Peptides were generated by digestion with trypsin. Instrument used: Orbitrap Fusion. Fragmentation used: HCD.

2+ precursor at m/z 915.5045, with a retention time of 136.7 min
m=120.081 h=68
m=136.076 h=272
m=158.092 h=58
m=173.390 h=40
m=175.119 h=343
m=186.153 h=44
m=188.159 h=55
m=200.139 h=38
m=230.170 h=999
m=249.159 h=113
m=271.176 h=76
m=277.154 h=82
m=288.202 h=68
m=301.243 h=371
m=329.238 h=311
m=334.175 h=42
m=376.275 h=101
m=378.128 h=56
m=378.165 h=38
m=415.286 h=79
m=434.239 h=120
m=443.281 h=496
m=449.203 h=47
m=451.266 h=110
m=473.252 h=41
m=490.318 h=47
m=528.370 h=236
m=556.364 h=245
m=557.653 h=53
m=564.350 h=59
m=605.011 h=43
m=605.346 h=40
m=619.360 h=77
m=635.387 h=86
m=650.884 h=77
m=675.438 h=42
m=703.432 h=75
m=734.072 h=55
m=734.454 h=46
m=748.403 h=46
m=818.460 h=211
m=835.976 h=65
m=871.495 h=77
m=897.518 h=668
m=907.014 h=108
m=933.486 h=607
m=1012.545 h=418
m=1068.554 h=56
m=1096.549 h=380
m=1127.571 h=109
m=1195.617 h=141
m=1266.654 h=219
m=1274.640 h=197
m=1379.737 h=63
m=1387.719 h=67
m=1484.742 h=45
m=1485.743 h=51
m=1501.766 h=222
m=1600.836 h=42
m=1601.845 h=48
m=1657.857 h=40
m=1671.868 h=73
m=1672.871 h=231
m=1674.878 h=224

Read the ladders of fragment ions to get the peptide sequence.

With m/z 915.5045 and charge 2+, the precursor has a neutral mass of 1828.994 Da.

y fragments, read from the C-terminus, starting with one water and one proton (19.018):
y1 175.119: +156.101 = R
y2 288.202: +113.083 = L/I
y3 451.266: +163.064 = Y
y4 564.350: +113.084 = L/I
y5 635.387: +71.037 = A
y6 734.454: +99.067 = V
y7 897.518: +163.064 = Y
y8 1012.545: +115.027 = D
y9 1127.571: +115.026 = D
y10 1274.640: +147.069 = F
y11 1387.719: +113.079 = L/I
y12 1501.766: +114.047 = N
Subtracting the last y ion from MH+: 328.24 = V with the terminal +229.16

Stepping through the b ions from the N-terminus, beginning from a proton (1.007):
b1 329.238: +328.231 = V with the terminal +229.16
b2 443.281: +114.043 = N
b3 556.364: +113.083 = L/I
b4 703.432: +147.068 = F
b5 818.460: +115.028 = D
b6 933.486: +115.026 = D
b7 1096.549: +163.063 = Y
b8 1195.617: +99.068 = V
b9 1266.654: +71.037 = A
b10 1379.737: +113.083 = L/I
Mass difference, last b ion to MH+ minus H2O: 432.25 = a gap of unknown composition

matched_peptide = [+229.1629]-VNIFDDYVAIYIR; calculated_mass = 1828.993 Da. The ladders do not distinguish L from I.

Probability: 99%
Assigned peaks: 120.081 (F immonium), 136.076 (Y immonium), 158.092 (y1-NH3+), 175.119 (y1+), 230.170 (intact tag), 249.159 (int(IY-CO)), 271.176 (y2-NH3+), 277.154 (int(IY)), 288.202 (y2+), 301.243 (a1+), 329.238 (b1+), 334.175 (int(YVA)), 378.128 (int(FDD)), 378.165 (int(DYV)), 415.286 (a2+), 434.239 (y3-NH3+), 443.281 (b2+), 449.203 (int(DYVA)), 451.266 (y3+), 528.370 (a3+), 556.364 (b3+), 564.350 (y4+), 635.387 (y5+), 675.438 (a4+), 703.432 (b4+), 734.454 (y6+), 818.460 (b5+), 897.518 (y7+), 933.486 (b6+), 1012.545 (y8+), 1068.554 (a7+), 1096.549 (b7+), 1127.571 (y9+), 1195.617 (b8+), 1266.654 (b9+), 1274.640 (y10+), 1379.737 (b10+), 1387.719 (y11+), 1484.742 (y12-NH3+), 1485.743 (y12-NH3+ iso1), 1501.766 (y12+)